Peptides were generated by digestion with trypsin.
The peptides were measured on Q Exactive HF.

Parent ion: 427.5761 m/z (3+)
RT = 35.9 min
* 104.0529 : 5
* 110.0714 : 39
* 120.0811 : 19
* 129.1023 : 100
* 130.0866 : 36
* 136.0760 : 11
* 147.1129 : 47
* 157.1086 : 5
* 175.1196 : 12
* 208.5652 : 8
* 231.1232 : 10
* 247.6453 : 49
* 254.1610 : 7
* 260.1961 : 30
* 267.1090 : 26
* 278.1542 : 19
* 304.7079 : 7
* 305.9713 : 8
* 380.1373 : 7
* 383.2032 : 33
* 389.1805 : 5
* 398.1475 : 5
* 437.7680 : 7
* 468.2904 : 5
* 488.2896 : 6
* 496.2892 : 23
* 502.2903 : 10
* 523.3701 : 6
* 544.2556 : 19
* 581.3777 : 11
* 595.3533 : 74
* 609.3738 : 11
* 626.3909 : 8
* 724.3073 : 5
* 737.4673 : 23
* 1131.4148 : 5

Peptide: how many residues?
The peptide has 10 residues.

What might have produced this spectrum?
RPEILKHEMK (confidence 99%)

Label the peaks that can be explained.
147.1129 -> y1; 278.1542 -> y2; 544.2556 -> y4; 254.1610 -> b2; 383.2032 -> b3; 496.2892 -> b4; 609.3738 -> b5; 737.4673 -> b6; 437.7680 -> b7 2+; 502.2903 -> b8 2+; 129.1023 -> y1-H2O; 130.0866 -> y1-NH3; 468.2904 -> a4; 581.3777 -> a5; 267.1090 -> int HE; 380.1373 -> int HEM-H2O; 398.1475 -> int HEM; 104.0529 -> imm M; 110.0714 -> imm H

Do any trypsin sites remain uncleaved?
1 (after K6).